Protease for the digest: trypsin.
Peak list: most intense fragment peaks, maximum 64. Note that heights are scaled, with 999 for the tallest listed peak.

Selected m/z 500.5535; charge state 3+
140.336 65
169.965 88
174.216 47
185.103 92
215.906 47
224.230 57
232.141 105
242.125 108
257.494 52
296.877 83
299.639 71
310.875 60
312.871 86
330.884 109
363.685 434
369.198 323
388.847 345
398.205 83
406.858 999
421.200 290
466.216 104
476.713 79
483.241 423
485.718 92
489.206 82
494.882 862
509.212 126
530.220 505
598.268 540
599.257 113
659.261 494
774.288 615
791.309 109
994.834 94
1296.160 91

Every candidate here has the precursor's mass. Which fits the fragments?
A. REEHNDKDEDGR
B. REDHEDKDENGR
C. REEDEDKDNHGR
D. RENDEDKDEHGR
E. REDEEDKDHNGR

It's C: REEDEDKDNHGR. Looking at matched b and y ions, we get 1 for A, 1 for B, 14 for C, 3 for D and 12 for E.

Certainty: 99%
Peak identities:
| m/z | ion |
|---|---|
| 232.141 | y(2) |
| 369.198 | y(3) |
| 185.103 | y(3)(2+) |
| 483.241 | y(4) |
| 242.125 | y(4)(2+) |
| 598.268 | y(5) |
| 299.639 | y(5)(2+) |
| 363.685 | y(6)(2+) |
| 421.200 | y(7)(2+) |
| 485.718 | y(8)(2+) |
| 530.220 | b(4) |
| 659.261 | b(5) |
| 774.288 | b(6) |
| 509.212 | b(8)(2+) |
| 466.216 | y(4)-17 |
| 476.713 | y(8)-18(2+) |
| 494.882 | precursor-17(3+) |